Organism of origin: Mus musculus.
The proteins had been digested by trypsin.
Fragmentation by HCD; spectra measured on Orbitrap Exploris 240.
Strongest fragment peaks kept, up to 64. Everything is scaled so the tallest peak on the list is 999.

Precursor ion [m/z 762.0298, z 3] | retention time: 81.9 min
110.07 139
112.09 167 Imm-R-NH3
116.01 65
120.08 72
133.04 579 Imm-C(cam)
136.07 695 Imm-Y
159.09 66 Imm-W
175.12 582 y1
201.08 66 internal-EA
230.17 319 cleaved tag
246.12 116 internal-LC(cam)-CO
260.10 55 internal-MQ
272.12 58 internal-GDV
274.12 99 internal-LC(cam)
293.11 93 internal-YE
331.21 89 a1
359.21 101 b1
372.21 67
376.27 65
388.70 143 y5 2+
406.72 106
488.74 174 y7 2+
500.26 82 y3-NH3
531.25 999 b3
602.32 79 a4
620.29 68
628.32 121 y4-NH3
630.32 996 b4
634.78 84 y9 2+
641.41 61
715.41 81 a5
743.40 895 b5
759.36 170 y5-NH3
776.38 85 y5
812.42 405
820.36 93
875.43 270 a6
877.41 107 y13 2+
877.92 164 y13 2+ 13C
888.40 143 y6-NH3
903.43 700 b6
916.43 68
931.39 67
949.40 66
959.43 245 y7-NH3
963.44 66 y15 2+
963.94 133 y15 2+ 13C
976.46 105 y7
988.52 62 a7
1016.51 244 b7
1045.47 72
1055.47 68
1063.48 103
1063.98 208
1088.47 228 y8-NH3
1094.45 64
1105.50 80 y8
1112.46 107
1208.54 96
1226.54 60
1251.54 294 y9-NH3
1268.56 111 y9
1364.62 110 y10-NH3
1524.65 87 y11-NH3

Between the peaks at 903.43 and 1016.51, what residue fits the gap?
It works out to 113.08, which fits leucine or isoleucine (L/I) (residue mass 113.08).

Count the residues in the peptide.
Its length is 16 residues.

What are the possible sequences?
(tmt)-EGDVLC(cam)IYEAEMQWRR
Confidence in the match: 0.99
Not ruled out: -